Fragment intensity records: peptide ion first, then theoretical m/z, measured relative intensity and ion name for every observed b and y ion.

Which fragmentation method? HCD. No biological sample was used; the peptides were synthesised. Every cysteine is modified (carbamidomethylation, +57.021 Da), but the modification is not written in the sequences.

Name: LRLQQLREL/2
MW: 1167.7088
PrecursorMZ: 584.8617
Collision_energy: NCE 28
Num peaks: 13
270.192 4 b(2)
320.200 2 b(5)(2+)
417.246 2 y(3)
454.793 12 b(7)(2+)
511.335 3 b(4)
519.314 11 b(8)(2+)
528.320 100 y(8)(2+)
530.330 3 y(4)
639.394 4 b(5)
658.388 4 y(5)
752.478 7 b(6)
786.447 5 y(6)
899.531 17 y(7)

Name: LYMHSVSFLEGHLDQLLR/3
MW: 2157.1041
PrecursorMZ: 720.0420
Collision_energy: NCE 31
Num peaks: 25
175.119 37 y(1)
277.155 67 b(2)
401.287 11 y(3)
447.761 41 y(7)(2+)
476.272 41 y(8)(2+)
529.346 48 y(4)
545.254 19 b(4)
597.336 15 y(10)(2+)
632.286 7 b(5)
644.373 63 y(5)
670.870 22 y(11)(2+)
701.335 7 b(12)(2+)
714.386 74 y(12)(2+)
757.457 78 y(6)
763.920 22 y(13)(2+)
807.436 93 y(14)(2+)
875.965 100 y(15)(2+)
894.516 30 y(7)
941.486 30 y(16)(2+)
951.537 67 y(8)
965.455 22 b(8)
1080.580 52 y(9)
1193.664 11 y(10)
1340.732 11 y(11)
1427.764 11 y(12)

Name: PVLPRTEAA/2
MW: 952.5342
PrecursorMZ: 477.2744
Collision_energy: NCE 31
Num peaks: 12
197.128 62 b(2)
310.213 8 b(3)
322.672 1 y(6)(2+)
379.214 1 y(7)(2+)
397.232 3 b(7)(2+)
432.751 2 b(8)(2+)
547.283 3 y(5)
644.336 94 y(6)
757.420 100 y(7)
793.457 5 b(7)
856.489 47 y(8)
864.494 1 b(8)

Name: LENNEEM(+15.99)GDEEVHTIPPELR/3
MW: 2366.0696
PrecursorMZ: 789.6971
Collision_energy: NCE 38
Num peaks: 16
175.119 9 y(1)
243.134 12 b(2)
288.203 22 y(2)
306.179 2 y(5)(2+)
357.177 2 b(3)
481.775 2 y(8)(2+)
514.298 7 y(4)
611.351 100 y(5)
660.351 2 y(11)(2+)
724.435 14 y(6)
746.376 4 y(13)(2+)
819.893 1 y(14)(2+)
825.483 22 y(7)
962.542 18 y(8)
1061.610 4 y(9)
1190.653 2 y(10)

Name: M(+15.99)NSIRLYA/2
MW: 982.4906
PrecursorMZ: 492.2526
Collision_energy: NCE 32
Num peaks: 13
253.118 26 y(2)
262.086 29 b(2)
309.655 26 b(5)(2+)
349.118 7 b(3)
366.202 9 y(3)
447.729 5 b(7)(2+)
522.303 39 y(4)
618.303 20 b(5)
635.388 44 y(5)
722.420 100 y(6)
731.387 25 b(6)
836.462 49 y(7)
894.450 6 b(7)

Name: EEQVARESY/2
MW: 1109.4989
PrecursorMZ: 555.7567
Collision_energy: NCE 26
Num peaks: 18
182.081 28 y(1)
259.092 12 b(2)
269.113 15 y(2)
357.182 2 b(6)(2+)
387.151 14 b(3)
398.156 2 y(3)
421.704 1 b(7)(2+)
426.714 11 y(7)(2+)
465.220 4 b(8)(2+)
486.219 5 b(4)
491.235 2 y(8)(2+)
554.257 30 y(4)
625.294 100 y(5)
713.358 4 b(6)
724.362 55 y(6)
842.400 7 b(7)
852.421 30 y(7)
929.432 9 b(8)

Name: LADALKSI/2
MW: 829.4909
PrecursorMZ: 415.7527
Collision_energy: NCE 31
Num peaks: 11
132.102 34 y(1)
185.128 100 b(2)
219.134 26 y(2)
300.155 51 b(3)
347.229 94 y(3)
371.193 43 b(4)
460.313 16 y(4)
531.350 30 y(5)
646.377 53 y(6)
699.404 14 b(7)
717.414 58 y(7)